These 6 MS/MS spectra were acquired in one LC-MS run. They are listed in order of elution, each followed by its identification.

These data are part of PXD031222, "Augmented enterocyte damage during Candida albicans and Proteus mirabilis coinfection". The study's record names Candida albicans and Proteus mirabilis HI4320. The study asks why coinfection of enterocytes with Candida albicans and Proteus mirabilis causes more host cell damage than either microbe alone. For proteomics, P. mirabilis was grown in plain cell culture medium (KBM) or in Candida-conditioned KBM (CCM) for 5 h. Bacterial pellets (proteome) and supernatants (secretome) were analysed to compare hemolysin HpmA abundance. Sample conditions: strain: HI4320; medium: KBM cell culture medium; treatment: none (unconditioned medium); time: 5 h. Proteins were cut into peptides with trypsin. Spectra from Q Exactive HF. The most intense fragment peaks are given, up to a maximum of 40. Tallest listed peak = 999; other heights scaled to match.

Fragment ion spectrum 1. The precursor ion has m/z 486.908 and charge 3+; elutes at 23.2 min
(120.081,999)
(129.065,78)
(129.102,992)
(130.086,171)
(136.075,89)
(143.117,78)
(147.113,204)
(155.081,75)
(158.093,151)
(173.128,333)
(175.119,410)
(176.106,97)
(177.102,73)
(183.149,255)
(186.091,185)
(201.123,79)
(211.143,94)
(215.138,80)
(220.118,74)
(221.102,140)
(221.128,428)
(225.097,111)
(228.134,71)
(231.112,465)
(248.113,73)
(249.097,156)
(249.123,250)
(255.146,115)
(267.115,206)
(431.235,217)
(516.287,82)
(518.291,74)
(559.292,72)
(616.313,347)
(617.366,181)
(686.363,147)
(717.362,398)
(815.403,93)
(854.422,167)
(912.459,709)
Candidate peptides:
1. EFSLQHTGQGQAR | 0.99
Modified residues: none | Formula: C61H95N21O21 | Share of listed intensity explained: 33% | Backbone bonds with an ion: 6 of 12 | From protein: site-specific DNA-methyltransferase (adenine-specific) (PMI3143, B4F0V6) | Position in protein: 393-405 | Residues whose order the peaks leave open: E1-Q5, G10-A12
Explained peaks:
120.08	immonium F
158.09	y1-NH3
175.12	y1
249.12	a2
431.24	y4
559.29	y5
616.31	y6
717.36	y7
854.42	y8

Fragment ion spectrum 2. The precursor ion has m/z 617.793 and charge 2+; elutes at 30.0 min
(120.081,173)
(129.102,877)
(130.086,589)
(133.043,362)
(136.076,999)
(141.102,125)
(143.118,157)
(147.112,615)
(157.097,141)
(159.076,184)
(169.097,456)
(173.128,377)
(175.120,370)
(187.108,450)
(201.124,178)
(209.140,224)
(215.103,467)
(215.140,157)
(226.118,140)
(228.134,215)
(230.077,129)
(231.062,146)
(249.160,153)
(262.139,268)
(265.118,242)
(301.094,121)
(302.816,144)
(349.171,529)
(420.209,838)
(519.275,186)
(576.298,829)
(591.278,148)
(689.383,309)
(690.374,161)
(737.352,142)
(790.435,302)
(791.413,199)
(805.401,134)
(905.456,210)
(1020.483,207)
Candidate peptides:
1. VDN(+0.98)DTLGVASDK | 0.99
Modified residues: deamidation on N3 | Formula: C50H83N13O23 | Share of listed intensity explained: 59% | Backbone bonds with an ion: 10 of 11 | Residues whose order the peaks leave open: V1-D2
Explained peaks:
129.10	y1-H2O
130.09	y1-NH3
147.11	y1
157.10	GV internal
159.08	AS internal
187.11	a2
215.10	b2
215.14	TL internal
228.13	GVA internal
231.06	DN(+0.98) internal
262.14	y2
349.17	y3
420.21	y4
519.28	y5
576.30	y6
689.38	y7
790.44	y8
905.46	y9
1020.48	y10

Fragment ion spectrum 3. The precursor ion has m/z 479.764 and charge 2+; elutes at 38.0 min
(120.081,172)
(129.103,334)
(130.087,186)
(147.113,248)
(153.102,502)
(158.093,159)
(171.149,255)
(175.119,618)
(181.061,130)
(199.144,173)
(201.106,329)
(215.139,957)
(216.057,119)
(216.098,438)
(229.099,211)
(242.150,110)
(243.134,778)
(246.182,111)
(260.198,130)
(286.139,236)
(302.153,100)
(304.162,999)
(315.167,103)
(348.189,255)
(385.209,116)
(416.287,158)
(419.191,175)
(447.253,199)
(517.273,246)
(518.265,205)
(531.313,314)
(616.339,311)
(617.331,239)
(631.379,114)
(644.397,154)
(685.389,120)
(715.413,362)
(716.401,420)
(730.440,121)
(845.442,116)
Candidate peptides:
1. LEVVVN(+0.98)ER | 0.99
Modified residues: deamidation on N6 | Formula: C41H71N11O15 | Share of listed intensity explained: 46% | Backbone bonds with an ion: 7 of 7 | From protein: DNA-binding protein (hns, B4EXS1) | Position in protein: 33-40 | Residues whose order the peaks leave open: none
Explained peaks:
158.09	y1-NH3
171.15	VV-CO internal
175.12	y1
199.14	VV internal
215.14	a2
243.13	b2
304.16	y2
419.19	y3
518.27	y4
617.33	y5
716.40	y6
845.44	y7

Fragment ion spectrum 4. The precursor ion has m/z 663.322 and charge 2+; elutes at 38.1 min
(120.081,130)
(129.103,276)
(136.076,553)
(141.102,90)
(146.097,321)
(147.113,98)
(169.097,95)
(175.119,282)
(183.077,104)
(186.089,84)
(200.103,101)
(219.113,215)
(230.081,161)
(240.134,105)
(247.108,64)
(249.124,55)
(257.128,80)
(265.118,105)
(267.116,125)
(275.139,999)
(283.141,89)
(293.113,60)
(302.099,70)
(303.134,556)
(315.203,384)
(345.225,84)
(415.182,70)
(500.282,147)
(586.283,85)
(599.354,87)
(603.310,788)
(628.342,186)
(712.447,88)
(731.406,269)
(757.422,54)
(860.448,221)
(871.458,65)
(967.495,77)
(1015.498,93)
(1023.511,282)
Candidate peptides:
1. (+26.02)-EFYEKPTTER | 0.85
Modified residues: an acetaldehyde adduct on the N-terminus | Share of listed intensity explained: 56% | Backbone bonds with an ion: 5 of 9 | From protein: Small ribosomal subunit protein bS21 (rpsU, B4EW58) | Position in protein: 36-45 | Residues whose order the peaks leave open: E1-F2, P6-E9
Explained peaks:
120.08	immonium F
136.08	immonium Y
175.12	y1
265.12	YE-CO internal
275.14	a2
293.11	YE internal
303.13	b2
586.28	y5-NH3
603.31	y5
731.41	y6
860.45	y7
1023.51	y8

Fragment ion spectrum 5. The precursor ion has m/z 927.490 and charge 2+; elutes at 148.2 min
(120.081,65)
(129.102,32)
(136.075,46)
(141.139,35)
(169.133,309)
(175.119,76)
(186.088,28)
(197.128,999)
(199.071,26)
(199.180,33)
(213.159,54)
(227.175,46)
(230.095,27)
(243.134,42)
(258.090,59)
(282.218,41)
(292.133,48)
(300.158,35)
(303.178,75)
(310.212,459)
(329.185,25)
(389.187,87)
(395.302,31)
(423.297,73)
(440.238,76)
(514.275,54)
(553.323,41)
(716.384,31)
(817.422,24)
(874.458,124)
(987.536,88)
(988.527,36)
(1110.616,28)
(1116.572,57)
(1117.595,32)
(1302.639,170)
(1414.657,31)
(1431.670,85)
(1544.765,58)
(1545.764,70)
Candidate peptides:
1. (+26.02)-VAILEGEELGTYLHGAR | 0.90
Modified residues: an acetaldehyde adduct on the N-terminus | Share of listed intensity explained: 83% | Backbone bonds with an ion: 13 of 16 | From protein: Elongation factor Ts (tsf, B4F2D2) | Position in protein: 137-153 | Residues whose order the peaks leave open: V1-A2, G6-E7, G15-A16
Explained peaks:
136.08	immonium Y
169.13	a2
175.12	y1
197.13	b2
199.18	IL-CO internal
227.18	IL internal
243.13	LE internal
282.22	a3
300.16	LEG internal
303.18	y3
310.21	b3
395.30	a4
423.30	b4
440.24	y4
553.32	y5
716.38	y6
817.42	y7
874.46	y8
987.54	y9
1116.57	y10
1302.64	y12
1414.66	y13-NH3
1431.67	y13
1544.77	y14
1545.76	y14 iso1

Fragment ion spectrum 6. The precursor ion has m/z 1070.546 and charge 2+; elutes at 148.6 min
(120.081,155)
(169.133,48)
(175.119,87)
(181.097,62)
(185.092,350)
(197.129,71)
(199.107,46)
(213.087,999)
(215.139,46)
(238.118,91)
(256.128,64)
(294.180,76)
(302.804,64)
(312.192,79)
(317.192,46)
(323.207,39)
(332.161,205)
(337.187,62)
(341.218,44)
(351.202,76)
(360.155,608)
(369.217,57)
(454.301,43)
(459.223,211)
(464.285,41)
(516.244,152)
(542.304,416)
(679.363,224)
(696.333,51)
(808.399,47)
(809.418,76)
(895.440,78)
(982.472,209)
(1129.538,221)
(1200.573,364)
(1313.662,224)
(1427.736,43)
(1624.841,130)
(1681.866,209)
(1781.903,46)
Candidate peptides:
1. (+26.02)-DAFVGPTLIAFSSEHPGAAAR | 0.90
Modified residues: an acetaldehyde adduct on the N-terminus | Share of listed intensity explained: 91% | Backbone bonds with an ion: 14 of 20 | From protein: Large ribosomal subunit protein uL10 (rplJ, B4EYV1) | Position in protein: 74-94 | Residues whose order the peaks leave open: D1-A2, P6-L8, P16-A18
Explained peaks:
120.08	immonium F
175.12	y1
181.10	PT-H2O internal
185.09	a2
197.13	TL-H2O internal
199.11	PT internal
213.09	b2
215.14	TL internal
238.12	GPT-H2O internal
256.13	GPT internal
294.18	PTL-H2O internal
312.19	PTL internal
317.19	y3
332.16	a3
360.16	b3
459.22	b4
516.24	b5
542.30	y6
679.36	y7
696.33	b7-H2O
808.40	y8
809.42	b8-H2O
895.44	y9
982.47	y10
1129.54	y11
1200.57	y12
1313.66	y13
1624.84	y16
1681.87	y17